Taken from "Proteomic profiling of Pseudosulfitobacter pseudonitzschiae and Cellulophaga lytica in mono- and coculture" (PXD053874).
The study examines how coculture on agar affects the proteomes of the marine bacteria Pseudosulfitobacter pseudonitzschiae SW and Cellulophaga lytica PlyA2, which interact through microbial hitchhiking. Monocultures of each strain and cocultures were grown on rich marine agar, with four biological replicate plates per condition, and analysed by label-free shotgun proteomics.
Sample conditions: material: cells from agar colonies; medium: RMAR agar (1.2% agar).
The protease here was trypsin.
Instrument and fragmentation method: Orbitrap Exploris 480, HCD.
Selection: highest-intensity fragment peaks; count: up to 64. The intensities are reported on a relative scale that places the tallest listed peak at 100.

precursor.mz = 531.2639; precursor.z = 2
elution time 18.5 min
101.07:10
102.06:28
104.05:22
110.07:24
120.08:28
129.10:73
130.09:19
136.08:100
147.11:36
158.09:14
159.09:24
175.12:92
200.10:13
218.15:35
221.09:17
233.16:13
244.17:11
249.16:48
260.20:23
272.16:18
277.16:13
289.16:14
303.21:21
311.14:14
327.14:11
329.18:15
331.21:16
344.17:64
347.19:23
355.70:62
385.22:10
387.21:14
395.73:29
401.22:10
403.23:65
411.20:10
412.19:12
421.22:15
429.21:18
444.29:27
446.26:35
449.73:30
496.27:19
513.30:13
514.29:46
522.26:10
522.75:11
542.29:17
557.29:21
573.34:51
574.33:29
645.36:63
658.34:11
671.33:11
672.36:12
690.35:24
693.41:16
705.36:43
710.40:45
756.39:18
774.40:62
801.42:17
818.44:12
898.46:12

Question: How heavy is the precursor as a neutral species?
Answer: By the relation M = (m/z − 1.00728) × 2, M is 1060.513 Da.

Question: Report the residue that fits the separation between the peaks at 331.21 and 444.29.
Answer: The step is 113.08; leucine or isoleucine (L/I) has residue mass 113.08 and matches it.

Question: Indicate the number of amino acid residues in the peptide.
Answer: It has 9 residues.

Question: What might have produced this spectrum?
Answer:
1) YGMHELGVR | 99%

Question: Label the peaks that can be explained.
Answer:
175.12 y1
331.21 y3
444.29 y4
573.34 y5
710.40 y6
355.70 y6^2
421.22 y7^2
898.46 y8
449.73 y8^2
221.09 b2
158.09 y1-NH3
522.26 precursor-H2O^2
522.75 precursor-NH3^2
102.06 Imm-E
104.05 Imm-M
110.07 Imm-H
136.08 Imm-Y

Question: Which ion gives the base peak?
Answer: m/z: 136.08 | Ion: Imm-Y | Description: the immonium ion of tyrosine

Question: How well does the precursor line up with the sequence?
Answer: A theoretical m/z of 531.2635 puts the error at +0.8 ppm.